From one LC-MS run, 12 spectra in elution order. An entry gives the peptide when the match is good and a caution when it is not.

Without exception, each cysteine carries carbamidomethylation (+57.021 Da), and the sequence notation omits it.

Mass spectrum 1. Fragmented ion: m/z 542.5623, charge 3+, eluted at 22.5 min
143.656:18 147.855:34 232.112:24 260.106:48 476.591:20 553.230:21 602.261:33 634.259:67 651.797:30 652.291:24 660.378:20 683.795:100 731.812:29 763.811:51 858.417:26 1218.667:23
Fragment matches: 683.795 = y11 2+, 634.259 = y10 2+, 763.811 = y12 2+, 260.106 = b2, 602.261 = y10-CH4SO 2+, 232.112 = a2
ID: VCVVAEHM[Oxidation]CMSMR
Assignment confidence: 0.35
Other contenders: VCVVAEHMCM[Oxidation]SMR [0.30]; VCVVAEHMCMSM[Oxidation]R [0.25]
Protein: GTP cyclohydrolase 1 (folE, A0A0D8FV45); Organism: Ferrimicrobium acidiphilum; Observed mass: 1624.665 Da

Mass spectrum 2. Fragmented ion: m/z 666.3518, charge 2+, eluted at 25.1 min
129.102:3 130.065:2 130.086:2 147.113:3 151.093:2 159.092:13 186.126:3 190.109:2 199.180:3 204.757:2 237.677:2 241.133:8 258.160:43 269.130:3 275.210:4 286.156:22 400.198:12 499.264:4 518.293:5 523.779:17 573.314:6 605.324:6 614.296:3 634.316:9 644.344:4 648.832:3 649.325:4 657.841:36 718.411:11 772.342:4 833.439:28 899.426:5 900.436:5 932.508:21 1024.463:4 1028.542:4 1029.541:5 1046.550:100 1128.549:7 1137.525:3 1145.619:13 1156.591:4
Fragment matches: 1046.550 = y10, 258.160 = a2, 657.841 = precursor-NH3 2+, 833.439 = y8, 286.156 = b2, 932.508 = y9, 523.779 = y10 2+, 1145.619 = y11, 159.092 = Imm-W, 400.198 = b3, 718.411 = y7, 605.324 = y6, 573.314 = y11 2+, 1029.541 = y10-H2O iso1, 518.293 = y5, 499.264 = b4, 1028.542 = y10-H2O, 275.210 = y2, 614.296 = b5, 129.102 = y1-H2O, 147.113 = y1, 130.086 = y1-NH3
ID: WVNVDLSGGEKK
Assignment confidence: 0.99
Other contenders: none found
Precursor error: +0.7 ppm; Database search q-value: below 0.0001; Protein: Vegetative protein 296 (sufC2, A0A0D8FY49); Organism: Ferrimicrobium acidiphilum; Observed mass: 1330.689 Da; Stretches of unproven order: G8-E10

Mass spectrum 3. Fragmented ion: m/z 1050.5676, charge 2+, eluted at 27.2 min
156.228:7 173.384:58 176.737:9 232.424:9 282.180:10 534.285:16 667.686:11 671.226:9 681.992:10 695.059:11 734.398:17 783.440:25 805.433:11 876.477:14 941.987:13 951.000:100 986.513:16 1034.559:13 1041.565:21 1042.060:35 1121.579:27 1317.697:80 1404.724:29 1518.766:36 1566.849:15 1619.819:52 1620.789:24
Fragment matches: 951.000 = y21 2+, 1317.697 = y15, 1619.819 = y18, 1518.766 = y17, 1042.060 = precursor-NH3 2+, 1404.724 = y16, 1121.579 = y13, 783.440 = b8, 1041.565 = precursor-H2O 2+, 734.398 = y8, 986.513 = y22 2+, 534.285 = y6, 1566.849 = b17, 876.477 = y10, 1034.559 = y12, 941.987 = b21 2+, 805.433 = y9, 282.180 = internal PAL
ID: KAPALTNSPVSSAAASITTGGAK
Assignment confidence: 0.99
Other contenders: none found
Precursor error: -0.8 ppm; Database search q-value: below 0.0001; Protein: NADH-quinone oxidoreductase subunit M (nuoM, A0A0D8FWL1); Organism: Ferrimicrobium acidiphilum; Observed mass: 2099.121 Da; Stretches of unproven order: P3-L5, P9-V10, S12-A13, S16-I17, T18-G21, A22-K23

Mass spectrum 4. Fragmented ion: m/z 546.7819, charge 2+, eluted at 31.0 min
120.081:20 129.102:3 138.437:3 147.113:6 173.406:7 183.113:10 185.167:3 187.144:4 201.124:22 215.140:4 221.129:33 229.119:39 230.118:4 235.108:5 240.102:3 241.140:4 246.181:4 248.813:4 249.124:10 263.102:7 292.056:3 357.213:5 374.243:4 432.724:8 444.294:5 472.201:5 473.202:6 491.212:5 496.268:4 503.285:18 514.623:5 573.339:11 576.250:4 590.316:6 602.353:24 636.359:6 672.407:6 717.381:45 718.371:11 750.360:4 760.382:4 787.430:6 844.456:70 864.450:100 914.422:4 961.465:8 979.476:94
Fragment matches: 864.450 = y7, 979.476 = y8, 717.381 = y6, 229.119 = b2, 602.353 = y5, 201.124 = a2, 120.081 = Imm-F, 503.285 = y4, 961.465 = y8-H2O, 432.724 = y7 2+, 263.102 = internal DF, 473.202 = b4-H2O, 147.113 = y1, 491.212 = b4, 357.213 = y3-NH3, 235.108 = internal DF-CO, 374.243 = y3, 246.181 = y2, 129.102 = y1-H2O
ID: IDFDVEQVK
Assignment confidence: 0.99
Other contenders: none found
Precursor error: -0.6 ppm; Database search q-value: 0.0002; Protein: DNA-directed RNA polymerase subunit beta' (rpoC, A0A0D8FX28); Organism: Ferrimicrobium acidiphilum; Observed mass: 1091.549 Da; Stretches of unproven order: none
Probable co-eluting peptide: TFGDVEAVVR (2+, m/z 546.79): 249.124 = b2, 444.294 = y4, 573.339 = y5, 672.407 = y6, 787.430 = y7, 844.456 = y8

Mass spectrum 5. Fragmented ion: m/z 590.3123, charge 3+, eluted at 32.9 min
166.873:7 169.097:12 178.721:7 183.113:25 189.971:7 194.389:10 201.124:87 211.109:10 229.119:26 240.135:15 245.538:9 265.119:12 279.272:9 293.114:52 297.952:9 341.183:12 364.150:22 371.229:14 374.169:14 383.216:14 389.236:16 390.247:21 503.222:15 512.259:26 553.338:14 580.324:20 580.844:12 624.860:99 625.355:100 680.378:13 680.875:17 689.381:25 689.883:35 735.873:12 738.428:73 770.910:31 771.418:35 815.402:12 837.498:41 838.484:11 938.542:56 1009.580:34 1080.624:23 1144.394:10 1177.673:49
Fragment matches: 624.860 = y12 2+, 201.124 = a2, 738.428 = y6, 938.542 = y8, 293.114 = internal YE, 1177.673 = y11, 837.498 = y7, 689.883 = y13 2+ iso1, 771.418 = y14 2+ iso1, 1009.580 = y9, 770.910 = y14 2+, 512.259 = y4, 229.119 = b2, 689.381 = y13 2+, 1080.624 = y10, 364.150 = internal YEA, 680.875 = y13-H2O 2+ iso1, 240.135 = internal APA, 374.169 = b3-H2O, 383.216 = y3, 553.338 = internal PAATVL, 680.378 = y13-H2O 2+, 341.183 = internal PAAT, 169.097 = internal AP, 265.119 = internal YE-CO, 211.109 = b2-H2O
ID: EVYEAPAATVLLEAHR
Assignment confidence: 0.99
Other contenders: none found
Precursor error: -0.3 ppm; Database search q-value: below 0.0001; Protein: Argininosuccinate synthase (argG, A0A0D8FSV4); Organism: Ferrimicrobium acidiphilum; Observed mass: 1767.915 Da; Stretches of unproven order: E1-V2, A14-R16

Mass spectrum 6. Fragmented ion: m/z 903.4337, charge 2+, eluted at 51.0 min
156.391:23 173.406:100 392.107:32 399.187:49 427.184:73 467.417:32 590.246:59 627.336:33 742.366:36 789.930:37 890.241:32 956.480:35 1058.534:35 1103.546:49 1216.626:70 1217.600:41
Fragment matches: 427.184 = b4, 1216.626 = y11, 590.246 = b5, 399.187 = a4, 1103.546 = y10, 742.366 = y7, 956.480 = y9, 627.336 = y6
ID: [Gln->pyro-Glu]-QSDLYLFDVDTGSLLH
Assignment confidence: 0.90
Other contenders: none found
Precursor error: +0.5 ppm; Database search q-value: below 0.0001; Protein: Trehalose import ATP-binding protein SugC (sugC2, A0A0D8FRC8); Organism: Ferrimicrobium acidiphilum; Observed mass: 1804.853 Da; Stretches of unproven order: Q1-L4, D8-V9, T11-H16

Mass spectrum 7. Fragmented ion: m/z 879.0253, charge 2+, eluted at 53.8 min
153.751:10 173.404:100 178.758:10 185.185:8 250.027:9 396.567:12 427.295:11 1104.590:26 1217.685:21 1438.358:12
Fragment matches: 1104.590 = y10, 1217.685 = y11, 427.295 = b4
ID: TLLVLIGEVLTTTDIR
Assignment confidence: 0.60
Other contenders: none found
Observed mass: 1756.036 Da

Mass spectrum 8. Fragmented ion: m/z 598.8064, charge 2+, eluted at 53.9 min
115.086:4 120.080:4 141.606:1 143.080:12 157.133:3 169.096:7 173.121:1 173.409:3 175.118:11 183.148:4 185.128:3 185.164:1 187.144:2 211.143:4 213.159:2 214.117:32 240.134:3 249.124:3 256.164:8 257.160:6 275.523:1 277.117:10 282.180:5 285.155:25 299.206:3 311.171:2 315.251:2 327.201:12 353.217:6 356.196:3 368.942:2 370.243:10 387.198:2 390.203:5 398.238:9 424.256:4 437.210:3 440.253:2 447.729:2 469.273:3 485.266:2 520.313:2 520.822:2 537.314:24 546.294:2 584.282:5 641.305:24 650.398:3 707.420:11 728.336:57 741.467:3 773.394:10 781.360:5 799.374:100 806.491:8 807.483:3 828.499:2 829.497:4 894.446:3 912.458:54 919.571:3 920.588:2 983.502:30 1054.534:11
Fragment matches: 799.374 = y7, 728.336 = y6, 912.458 = y8, 214.117 = b3, 983.502 = y9, 285.155 = b4, 641.305 = y5, 143.080 = b2, 327.201 = internal AAAL, 1054.534 = y10, 175.118 = y1, 370.243 = a5, 398.238 = b5, 256.164 = internal AAL, 257.160 = a4, 781.360 = y7-H2O, 584.282 = y4, 115.086 = a2, 120.080 = Imm-F, 157.133 = internal AL-CO, 185.128 = internal AL, 469.273 = b6, 437.210 = y3, 894.446 = y8-H2O, 447.729 = y8-H2O 2+
ID: AAAALASGFFDR
Assignment confidence: 0.99
Other contenders: none found
Precursor error: -0.3 ppm; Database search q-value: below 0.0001; Protein: Beta-ketoadipyl-CoA thiolase (pcaF2, A0A0D8FSY7); Organism: Ferrimicrobium acidiphilum; Observed mass: 1195.598 Da; Stretches of unproven order: F10-D11

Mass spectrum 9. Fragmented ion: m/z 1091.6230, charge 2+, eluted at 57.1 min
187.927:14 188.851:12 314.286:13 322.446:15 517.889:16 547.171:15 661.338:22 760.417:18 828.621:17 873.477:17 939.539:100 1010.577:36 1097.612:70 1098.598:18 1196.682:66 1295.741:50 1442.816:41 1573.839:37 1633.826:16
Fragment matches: 939.539 = y9, 1097.612 = y11, 1196.682 = y12, 1295.741 = y13, 1442.816 = y14, 1573.839 = y15, 1010.577 = y10, 661.338 = internal PLTAMF, 873.477 = y17 2+
ID: LLPLTAMFVVSAPLGAALNQR
Assignment confidence: 0.90
Other contenders: none found
Precursor error: -1.3 ppm; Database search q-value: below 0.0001; Protein: Multidrug resistance protein Stp (stp1, A0A0D8FU50); Organism: Ferrimicrobium acidiphilum; Observed mass: 2181.231 Da; Stretches of unproven order: L1-L4, T5-A6, P13-R21

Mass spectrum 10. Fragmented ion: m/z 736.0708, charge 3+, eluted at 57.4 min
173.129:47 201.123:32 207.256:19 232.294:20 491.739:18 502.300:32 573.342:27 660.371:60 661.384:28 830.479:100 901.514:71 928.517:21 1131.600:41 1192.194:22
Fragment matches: 830.479 = y8, 901.514 = y9, 660.371 = y6, 173.129 = a2, 1131.600 = y11, 201.123 = b2, 502.300 = y4, 573.342 = y5
ID: TVLTSDVVLFTEAGLSAIVDR
Assignment confidence: 0.90
Other contenders: none found
Precursor error: +0.6 ppm; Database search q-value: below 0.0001; Protein: Large ribosomal subunit protein uL4 (rplD, A0A0D8FWT1); Organism: Ferrimicrobium acidiphilum; Observed mass: 2205.191 Da; Stretches of unproven order: T1-V2, L3-F10, T11-E12, G14-L15, I18-R21

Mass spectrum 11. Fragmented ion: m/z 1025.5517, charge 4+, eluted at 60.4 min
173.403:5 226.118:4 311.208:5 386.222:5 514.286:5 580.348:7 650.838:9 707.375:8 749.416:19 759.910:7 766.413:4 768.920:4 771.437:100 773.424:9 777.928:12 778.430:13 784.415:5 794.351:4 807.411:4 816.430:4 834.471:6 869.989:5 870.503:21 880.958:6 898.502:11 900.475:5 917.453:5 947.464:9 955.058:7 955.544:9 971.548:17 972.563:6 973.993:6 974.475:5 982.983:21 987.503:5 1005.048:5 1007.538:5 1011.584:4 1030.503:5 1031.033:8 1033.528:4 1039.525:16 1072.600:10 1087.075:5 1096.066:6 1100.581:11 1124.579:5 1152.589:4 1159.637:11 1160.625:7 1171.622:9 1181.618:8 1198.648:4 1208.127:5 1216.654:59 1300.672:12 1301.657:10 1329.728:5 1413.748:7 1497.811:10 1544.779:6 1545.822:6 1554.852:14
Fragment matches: 771.437 = y7, 1216.654 = y12, 870.503 = y8, 982.983 = b18 2+, 749.416 = y15 2+, 971.548 = y9, 1039.525 = b19 2+, 1554.852 = y16, 778.430 = y16 2+ iso1, 777.928 = y16 2+, 1300.672 = b12, 1159.637 = y11, 898.502 = y19 2+, 1100.581 = b10, 1072.600 = y10, 1497.811 = y15, 947.464 = b17 2+, 650.838 = b12 2+, 1171.622 = b11, 707.375 = b13 2+, 1413.748 = b13, 1096.066 = b20 2+, 834.471 = y17 2+, 1544.779 = b14, 1087.075 = b20-H2O 2+, 1329.728 = y13, 974.475 = b18-NH3 2+, 1208.127 = b23-NH3 2+, 987.503 = b9, 514.286 = b5, 386.222 = y7 2+, 869.989 = y18 2+, 1030.503 = b19-H2O 2+, 1198.648 = y12-H2O, 768.920 = y16-H2O 2+, 226.118 = internal GPA, 1011.584 = y21 2+, 807.411 = b15-H2O 2+
ID: TAEVLKDETLAELMSFDAILLGAIGPAIGSTTVPSGILER
Assignment confidence: 0.99
Other contenders: none found
Precursor error: -0.8 ppm; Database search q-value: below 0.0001; Protein: 3-isopropylmalate dehydrogenase (leuB, A0A0D8FWL2); Organism: Ferrimicrobium acidiphilum; Observed mass: 4098.178 Da; Stretches of unproven order: T1-L5, K6-T9, S15-D17, P26-A27, P34-R40

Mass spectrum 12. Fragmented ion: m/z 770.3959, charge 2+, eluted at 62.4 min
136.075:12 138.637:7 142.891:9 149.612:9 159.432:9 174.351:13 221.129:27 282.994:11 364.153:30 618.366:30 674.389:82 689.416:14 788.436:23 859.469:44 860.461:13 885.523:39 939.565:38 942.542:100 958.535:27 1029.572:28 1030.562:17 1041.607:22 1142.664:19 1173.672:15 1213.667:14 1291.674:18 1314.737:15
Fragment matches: 674.389 = y6, 859.469 = y8, 364.153 = b3, 1029.572 = y10, 958.535 = y9, 221.129 = a2, 788.436 = y7, 1291.674 = y12
ID: TFDFAVANPPFSVK
Assignment confidence: 0.99
Other contenders: none found
Precursor error: +0.2 ppm; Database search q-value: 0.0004; Protein: site-specific DNA-methyltransferase (adenine-specific) (hsdM, A0A0D8FU30); Organism: Ferrimicrobium acidiphilum; Observed mass: 1538.777 Da; Stretches of unproven order: T1-F2, P9-K14

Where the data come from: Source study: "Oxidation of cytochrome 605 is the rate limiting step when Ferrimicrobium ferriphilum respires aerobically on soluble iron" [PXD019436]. The sample originates from Ferrimicrobium acidiphilum DSM 19497. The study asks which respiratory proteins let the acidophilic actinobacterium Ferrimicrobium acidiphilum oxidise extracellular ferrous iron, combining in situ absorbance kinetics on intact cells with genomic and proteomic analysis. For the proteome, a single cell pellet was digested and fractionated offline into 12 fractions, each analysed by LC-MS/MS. Conditions of this sample: strain: DSM 19497; material: cells. Proteins were cut into peptides with trypsin. The instrument in this experiment was Orbitrap Fusion; ions were fragmented by HCD.